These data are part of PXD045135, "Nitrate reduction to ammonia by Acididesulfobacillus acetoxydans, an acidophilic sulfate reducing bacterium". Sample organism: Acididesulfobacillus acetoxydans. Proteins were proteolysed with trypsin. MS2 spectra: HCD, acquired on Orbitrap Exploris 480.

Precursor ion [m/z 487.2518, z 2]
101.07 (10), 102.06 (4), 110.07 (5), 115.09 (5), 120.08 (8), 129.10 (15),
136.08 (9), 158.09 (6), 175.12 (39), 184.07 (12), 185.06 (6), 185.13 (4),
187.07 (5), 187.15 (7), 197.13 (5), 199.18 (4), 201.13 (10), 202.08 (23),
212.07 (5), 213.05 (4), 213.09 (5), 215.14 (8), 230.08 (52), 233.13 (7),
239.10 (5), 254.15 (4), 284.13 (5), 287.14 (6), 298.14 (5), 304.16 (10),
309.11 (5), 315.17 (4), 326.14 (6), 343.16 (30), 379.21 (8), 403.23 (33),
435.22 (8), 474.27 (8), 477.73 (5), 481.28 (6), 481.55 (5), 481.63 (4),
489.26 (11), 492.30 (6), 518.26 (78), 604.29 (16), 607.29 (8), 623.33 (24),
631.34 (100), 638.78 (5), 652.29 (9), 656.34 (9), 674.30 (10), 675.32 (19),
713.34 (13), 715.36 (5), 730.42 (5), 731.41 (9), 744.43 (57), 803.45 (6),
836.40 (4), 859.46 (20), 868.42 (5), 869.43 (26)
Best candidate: NDLLDVER
ID confidence: 0.99
Mods: none
Error: +1.5 ppm
Protein: Copper-exporting P-type ATPase (DEACI_1058, A0A8S0Y287)
Position in protein: 886-893
Fragment assignments: 175.12 [y1 +R], 304.16 [y2 +E], 403.23 [y3 +V], 518.26 [y4 +D], 631.34 [y5 +L], 744.43 [y6 +L], 859.46 [y7 +D], 230.08 [b2 +ND], 343.16 [b3 +L], 158.09 [y1-NH3], 287.14 [y2-NH3], 212.07 [b2-H2O], 213.05 [b2-NH3], 326.14 [b3-NH3], 202.08 [a2], 315.17 [a3], 102.06 [imm. E]